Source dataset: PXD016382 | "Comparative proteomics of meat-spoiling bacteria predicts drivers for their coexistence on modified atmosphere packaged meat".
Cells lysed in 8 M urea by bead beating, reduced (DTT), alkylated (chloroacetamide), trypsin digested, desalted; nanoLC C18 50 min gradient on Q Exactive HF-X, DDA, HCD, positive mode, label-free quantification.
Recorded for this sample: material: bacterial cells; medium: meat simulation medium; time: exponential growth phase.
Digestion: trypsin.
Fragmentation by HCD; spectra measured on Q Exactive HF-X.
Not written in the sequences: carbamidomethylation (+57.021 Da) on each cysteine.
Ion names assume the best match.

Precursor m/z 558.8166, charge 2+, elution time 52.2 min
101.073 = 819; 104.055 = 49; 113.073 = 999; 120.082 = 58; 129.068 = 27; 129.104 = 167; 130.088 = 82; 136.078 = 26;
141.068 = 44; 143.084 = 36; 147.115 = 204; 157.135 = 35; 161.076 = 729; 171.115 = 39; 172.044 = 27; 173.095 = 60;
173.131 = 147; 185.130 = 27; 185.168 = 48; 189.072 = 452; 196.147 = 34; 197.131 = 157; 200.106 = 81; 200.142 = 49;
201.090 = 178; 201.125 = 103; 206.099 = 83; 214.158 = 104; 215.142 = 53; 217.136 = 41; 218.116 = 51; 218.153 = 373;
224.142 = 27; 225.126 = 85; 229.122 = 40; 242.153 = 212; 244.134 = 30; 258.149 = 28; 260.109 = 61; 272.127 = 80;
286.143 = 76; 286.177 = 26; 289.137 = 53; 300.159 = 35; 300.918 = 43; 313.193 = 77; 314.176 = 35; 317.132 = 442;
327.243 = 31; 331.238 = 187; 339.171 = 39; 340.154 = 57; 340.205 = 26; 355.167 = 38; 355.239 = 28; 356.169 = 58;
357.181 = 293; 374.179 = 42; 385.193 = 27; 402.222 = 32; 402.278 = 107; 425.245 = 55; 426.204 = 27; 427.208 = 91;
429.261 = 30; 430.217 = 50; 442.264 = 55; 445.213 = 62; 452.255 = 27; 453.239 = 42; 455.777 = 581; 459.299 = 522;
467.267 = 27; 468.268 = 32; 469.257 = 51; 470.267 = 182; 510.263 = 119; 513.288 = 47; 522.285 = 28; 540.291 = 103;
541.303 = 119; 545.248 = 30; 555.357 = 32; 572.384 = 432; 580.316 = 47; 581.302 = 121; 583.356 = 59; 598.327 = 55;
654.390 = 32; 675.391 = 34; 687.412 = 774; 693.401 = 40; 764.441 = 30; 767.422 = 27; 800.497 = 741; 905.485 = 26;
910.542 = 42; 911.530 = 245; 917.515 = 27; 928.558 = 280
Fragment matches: 101.07 = imm(Q), 104.06 = imm(M), 129.07 = GA internal, 129.10 = y1-H2O, 130.09 = y1-NH3, 147.12 = y1, 157.14 = AI-CO internal, 161.08 = a2, 171.12 = LG internal, 185.13 = AI internal, 189.07 = b2, 200.14 = y2-H2O, 201.13 = y2-NH3, 214.16 = QL-CO internal, 218.15 = y2, 229.12 = LD internal, 242.15 = QL internal, 260.11 = MQ internal, 286.14 = DLG internal, 289.14 = a3, 313.19 = GAIA internal, 317.13 = b3, 331.24 = y3, 355.24 = LGAI internal, 357.18 = QLD internal, 402.22 = a4, 402.28 = y4, 430.22 = b4, 455.78 = y9-H2O++, 459.30 = y5, 470.27 = QLDL internal, 545.25 = b5, 555.36 = y6-NH3, 572.38 = y6, 687.41 = y7, 800.50 = y8, 910.54 = y9-H2O, 911.53 = y9-NH3, 928.56 = y9
Best match: GMQLDLGAIAK (prob. 99%)
Precursor error: +15.9 ppm
Intensity explained: 67%
Stretches of unproven order: G1-M2